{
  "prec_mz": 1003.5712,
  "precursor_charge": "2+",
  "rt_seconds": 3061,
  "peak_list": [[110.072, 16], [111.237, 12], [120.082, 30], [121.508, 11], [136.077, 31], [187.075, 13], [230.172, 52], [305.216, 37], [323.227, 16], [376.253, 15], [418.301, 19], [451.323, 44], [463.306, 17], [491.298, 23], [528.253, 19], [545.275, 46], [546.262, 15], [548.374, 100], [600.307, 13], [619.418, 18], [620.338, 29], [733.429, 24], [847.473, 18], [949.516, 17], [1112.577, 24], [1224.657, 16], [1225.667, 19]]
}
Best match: [TMTpro]-WELNTYLYAPK[TMTpro]
Estimated confidence: very strong, 99%
Modified residues: a TMTpro tag on the N-terminus and a TMTpro tag on K11
Molecular formula: C84[13C]14H146N16[15N]4O24
Theoretical neutral mass: 2005.1170 Da
Share of listed intensity explained: 54%
Bond coverage: 8 of 10
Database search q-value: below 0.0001
Taxon: Mus musculus
Neutral mass: 2005.128 Da
Fragment ions: 136.077 -> immonium Y, 305.216 -> tag ion, 451.323 -> y1, 463.306 -> a1, 491.298 -> b1, 548.374 -> y2, 619.418 -> y3, 620.338 -> b2, 733.429 -> b3, 847.473 -> b4, 1224.657 -> b7, 1225.667 -> b7 13C

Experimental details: Species of origin: Mus musculus. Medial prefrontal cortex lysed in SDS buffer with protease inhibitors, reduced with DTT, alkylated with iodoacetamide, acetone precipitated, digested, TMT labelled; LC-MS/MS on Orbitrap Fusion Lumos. The sample: material: medial prefrontal cortex. Enzyme used for proteolysis: trypsin. Which instrument? Orbitrap Fusion Lumos.